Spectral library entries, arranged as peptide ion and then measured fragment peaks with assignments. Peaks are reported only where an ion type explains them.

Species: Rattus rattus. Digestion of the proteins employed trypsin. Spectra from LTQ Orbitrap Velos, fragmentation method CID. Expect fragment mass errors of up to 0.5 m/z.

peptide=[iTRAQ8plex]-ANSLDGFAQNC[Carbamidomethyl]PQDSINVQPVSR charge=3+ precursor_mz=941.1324
458.35  34 "y4"
459.34  7 "y4 iso1"
568.43  4 "y5-H2O"
569.36  7 "y5-NH3"
570.42  2 "y5-NH3 iso1"
586.36  40 "y5"
587.37  12 "y5 iso1"
670.59  6 "y12(2+)"
685.47  4 "y6"
686.48  2 "y6 iso1"
690.40  3 "b4"
742.21  14 "b11(2+)"
799.53  21 "y7"
800.54  10 "y7 iso1"
805.61  4 "b5"
999.73  3 "y9"
1000.69  2 "y9 iso1"
1003.25  10 "b16-H2O(2+)"
1009.61  12 "b7"
1010.63  5 "b7 iso1"
1080.65  9 "b8"
1081.70  6 "b8 iso1"
1114.64  3 "y10"
1115.65  2 "y10 iso1"
1118.87  100 "b18(2+)"
1182.89  21 "b19(2+)"
1208.62  7 "b9"
1209.67  4 "b9 iso1"
1280.79  3 "b21(2+)"
1322.69  8 "b10"
1323.77  6 "b10 iso1"
1339.73  6 "y12"
1340.77  3 "y12 iso1"
1482.70  10 "b11"
1483.66  8 "b11 iso1"
Confidence: almost certain

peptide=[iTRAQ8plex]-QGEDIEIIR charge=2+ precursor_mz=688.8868
401.40  28 "y3"
402.55  5 "y3 iso1"
405.44  5 "a1"
433.42  42 "b1"
434.36  6 "b1 iso1"
490.42  7 "b2"
530.39  10 "y4"
619.46  15 "b3"
643.51  100 "y5"
644.51  40 "y5 iso1"
717.49  10 "b4-NH3"
734.46  55 "b4"
735.52  20 "b4 iso1"
758.54  23 "y6"
759.59  5 "y6 iso1"
847.65  7 "b5"
887.66  8 "y7"
944.68  47 "y8"
945.65  16 "y8 iso1"
976.56  26 "b6"
977.65  14 "b6 iso1"
1072.70  24 "b7-NH3"
1073.80  12 "b7-NH3 iso1"
1089.75  14 "b7"
1090.87  6 "b7 iso1"
1202.76  6 "b8"
Confidence: almost certain

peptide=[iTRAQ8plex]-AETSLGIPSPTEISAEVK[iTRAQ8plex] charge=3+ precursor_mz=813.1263
451.39  21 "y1"
452.41  2 "y1 iso1"
550.44  18 "y2"
551.43  4 "y2 iso1"
661.49  3 "y3-H2O"
679.56  17 "y3"
680.57  4 "y3 iso1"
693.48  3 "b4"
731.73  45 "y11(2+)"
750.55  11 "y4"
751.59  3 "y4 iso1"
837.65  23 "y5"
838.64  6 "y5 iso1"
863.61  11 "b6"
864.58  6 "b6 iso1"
944.93  10 "b16(2+)"
950.70  6 "y6"
976.66  100 "b7"
977.64  42 "b7 iso1"
1160.69  9 "b9"
1161.67  4 "b9 iso1"
Confidence: almost certain